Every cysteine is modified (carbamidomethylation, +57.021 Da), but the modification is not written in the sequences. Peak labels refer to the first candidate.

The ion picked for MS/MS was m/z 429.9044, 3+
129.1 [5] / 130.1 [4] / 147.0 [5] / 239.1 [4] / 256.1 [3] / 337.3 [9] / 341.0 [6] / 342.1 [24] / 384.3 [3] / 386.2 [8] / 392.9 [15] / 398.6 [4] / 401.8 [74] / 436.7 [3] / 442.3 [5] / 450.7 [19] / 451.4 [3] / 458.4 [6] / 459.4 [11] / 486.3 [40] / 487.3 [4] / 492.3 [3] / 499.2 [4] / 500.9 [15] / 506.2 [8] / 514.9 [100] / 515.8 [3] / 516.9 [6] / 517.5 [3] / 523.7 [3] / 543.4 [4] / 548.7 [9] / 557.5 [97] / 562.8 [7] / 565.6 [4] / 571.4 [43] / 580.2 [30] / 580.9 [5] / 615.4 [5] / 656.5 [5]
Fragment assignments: b8 2+ 514.9, y6 2+ 401.8, b9 2+ 571.4, b4 486.3, b7 2+ 450.7, y6-H2O 2+ 392.9, y5 2+ 337.3, b8-NH3 2+ or b8-H2O 2+ 506.2, b6 2+ 386.2, y8 2+ 516.9, y1 147.0, b5 615.4, y4-H2O 499.2, b4 isotope 487.3, b2 256.1
Match: VRTEEREQIK
Assignment confidence: good, 90%
Modifications: none | Precursor error: -2.2 ppm | Bonds covered: 7 of 9 | Neutral mass: 1286.691 Da | Order not fixed by the main ion series: V1-R2, T3-E4

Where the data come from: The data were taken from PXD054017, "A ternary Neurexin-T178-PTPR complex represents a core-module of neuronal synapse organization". The study covers Mus musculus and Rattus norvegicus. Sample conditions: material: brain membrane fraction; genotype: HA-NLGN1 knock-in; treatment: affinity purification with anti-HA-NLGN1; method: Orbitrap Elite, CID top10. The protease here was trypsin. Expect fragment mass errors of up to 0.5 m/z.